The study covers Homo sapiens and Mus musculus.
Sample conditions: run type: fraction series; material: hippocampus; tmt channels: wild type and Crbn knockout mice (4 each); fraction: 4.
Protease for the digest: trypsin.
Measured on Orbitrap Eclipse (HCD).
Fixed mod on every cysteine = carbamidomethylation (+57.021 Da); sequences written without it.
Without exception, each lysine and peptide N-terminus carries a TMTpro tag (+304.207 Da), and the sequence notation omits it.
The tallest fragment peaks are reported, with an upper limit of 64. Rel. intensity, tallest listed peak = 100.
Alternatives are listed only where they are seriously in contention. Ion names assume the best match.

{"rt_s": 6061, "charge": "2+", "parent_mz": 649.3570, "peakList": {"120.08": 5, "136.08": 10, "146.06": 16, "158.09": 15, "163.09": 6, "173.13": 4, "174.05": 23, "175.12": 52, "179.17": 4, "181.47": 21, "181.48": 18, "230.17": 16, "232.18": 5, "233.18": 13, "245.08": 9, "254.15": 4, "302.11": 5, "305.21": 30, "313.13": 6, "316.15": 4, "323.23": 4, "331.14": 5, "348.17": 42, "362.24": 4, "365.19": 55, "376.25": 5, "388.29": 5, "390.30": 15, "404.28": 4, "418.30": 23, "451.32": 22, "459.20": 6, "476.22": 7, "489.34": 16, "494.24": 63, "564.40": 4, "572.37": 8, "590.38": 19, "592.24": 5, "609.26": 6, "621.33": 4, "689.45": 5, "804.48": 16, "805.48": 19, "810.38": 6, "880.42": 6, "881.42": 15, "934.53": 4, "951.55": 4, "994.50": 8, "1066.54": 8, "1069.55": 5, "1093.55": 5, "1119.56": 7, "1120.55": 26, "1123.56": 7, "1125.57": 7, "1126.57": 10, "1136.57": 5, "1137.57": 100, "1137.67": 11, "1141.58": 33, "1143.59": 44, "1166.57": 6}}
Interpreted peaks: 175.12: y1 +R, 365.19: y2 +W(kyn), 494.24: y3 +E, 609.26: y4 +D, 880.42: y7 +ATV, 418.30: b1 +L, 489.34: b2 +A, 590.38: b3 +T, 689.45: b4 +V, 804.48: b5 +D, 158.09: y1-NH3, 348.17: y2-NH3, 476.22: y3-H2O, 592.24: y4-NH3, 572.37: b3-H2O, 390.30: a1, 316.15: int TVD, 305.21: cleaved tag
Candidate: LATVDEW(kyn)R (probable, 90%)
PTMs: oxidation to kynurenine on W7 | Formula: C51[13C]7H93N13[15N]2O18 | Cleavages seen: 7 of 7 | Taxon: Mus musculus